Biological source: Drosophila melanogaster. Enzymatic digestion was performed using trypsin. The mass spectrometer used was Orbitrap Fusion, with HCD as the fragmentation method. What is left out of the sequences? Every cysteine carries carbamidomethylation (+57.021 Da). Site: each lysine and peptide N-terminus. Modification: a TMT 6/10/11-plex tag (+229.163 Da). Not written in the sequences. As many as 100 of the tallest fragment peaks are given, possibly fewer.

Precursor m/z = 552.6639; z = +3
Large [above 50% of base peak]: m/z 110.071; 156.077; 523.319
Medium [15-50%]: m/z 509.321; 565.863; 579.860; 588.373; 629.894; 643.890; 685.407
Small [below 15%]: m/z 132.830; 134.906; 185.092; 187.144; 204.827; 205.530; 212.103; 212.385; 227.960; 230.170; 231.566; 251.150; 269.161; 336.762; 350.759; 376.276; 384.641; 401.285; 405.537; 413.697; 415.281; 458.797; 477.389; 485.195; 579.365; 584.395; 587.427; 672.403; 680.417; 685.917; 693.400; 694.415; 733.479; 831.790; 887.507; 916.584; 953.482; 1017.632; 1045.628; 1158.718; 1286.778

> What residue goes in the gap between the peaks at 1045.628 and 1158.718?
gap=113.090; residue=leucine or isoleucine (L/I); residue mass=113.084

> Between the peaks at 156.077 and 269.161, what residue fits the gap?
Observed 113.084, residue mass 113.084, matched to leucine or isoleucine (L/I).

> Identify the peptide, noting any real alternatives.
- KLESELQTLH - near certain, 99%

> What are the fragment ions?
- y1, 156.077
- y2, 269.161
- b1, 587.427
- b2++, 350.759
- b3++, 415.281
- b4, 916.584
- b4++, 458.797
- b5, 1045.628
- b5++, 523.319
- b6, 1158.718
- b6++, 579.860
- b7, 1286.778
- b7++, 643.890
- b8++, 694.415
- y2-H2O, 251.150
- b8-H2O++, 685.407
- a5, 1017.632
- Imm-H, 110.071
- cleaved tag, 230.170

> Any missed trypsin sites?
n = 1; after K1.

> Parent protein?
Myosin heavy chain, muscle (Mhc, P05661), residues 1728 to 1737 (other genes whose proteins hold it: 1).

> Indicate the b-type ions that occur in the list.
b1, b2, b3, b4, b5, b6, b7 and b8.

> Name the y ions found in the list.
y1 and y2.